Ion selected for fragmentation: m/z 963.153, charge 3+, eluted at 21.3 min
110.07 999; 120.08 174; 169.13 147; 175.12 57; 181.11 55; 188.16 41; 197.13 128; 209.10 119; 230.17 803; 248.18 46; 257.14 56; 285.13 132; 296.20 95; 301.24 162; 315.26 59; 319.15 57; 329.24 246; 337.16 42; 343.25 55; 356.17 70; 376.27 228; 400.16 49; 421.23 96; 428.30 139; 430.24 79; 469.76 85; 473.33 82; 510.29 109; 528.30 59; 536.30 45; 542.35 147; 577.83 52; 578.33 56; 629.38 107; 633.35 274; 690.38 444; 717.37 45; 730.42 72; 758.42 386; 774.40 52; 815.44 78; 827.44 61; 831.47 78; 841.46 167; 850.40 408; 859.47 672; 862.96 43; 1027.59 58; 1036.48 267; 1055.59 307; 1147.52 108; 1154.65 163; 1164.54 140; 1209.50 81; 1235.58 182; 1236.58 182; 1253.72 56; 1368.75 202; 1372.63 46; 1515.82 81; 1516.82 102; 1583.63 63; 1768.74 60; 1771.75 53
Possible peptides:
  [TMT6plex]-VVNSETPVVVDFHAQWC[Carbamidomethyl]GPC[Carbamidomethyl]K[TMT6plex] 99%
Modified residues: a TMT 6/10/11-plex tag on the N-terminus, carbamidomethylation on C17, carbamidomethylation on C20 and a TMT 6/10/11-plex tag on K21; Formula: C123[13C]8H201N31[15N]2O36S2; Backbone bonds with an ion: 19 of 20; Residues whose order the peaks leave open: P7-V8
Explained peaks:
110.07	imm. H
120.08	imm. F
169.13	int. PV-CO
181.11	int. HA-CO
197.13	int. PV
209.10	int. HA
230.17	cleaved tag
257.14	int. FH-CO
285.13	int. FH
296.20	int. PVV
301.24	a1
329.24	b1
337.16	int. HAQ
356.17	int. FHA
376.27	y1
400.16	int. DFH
428.30	b2
510.29	int. PVVVD
536.30	y2
542.35	b3
629.38	b4
633.35	y3
690.38	y4
730.42	a5
758.42	b5
831.47	a6
841.46	b6-H2O
850.40	y5
859.47	b6
1027.59	a8
1036.48	y6
1055.59	b8
1147.52	y7-NH3
1154.65	b9
1164.54	y7
1235.58	y8
1236.58	y8+i
1253.72	b10
1368.75	b11
1372.63	y9
1515.82	b12
1516.82	b12+i

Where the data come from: Peptides were generated by digestion with trypsin. Fragmentation method: HCD.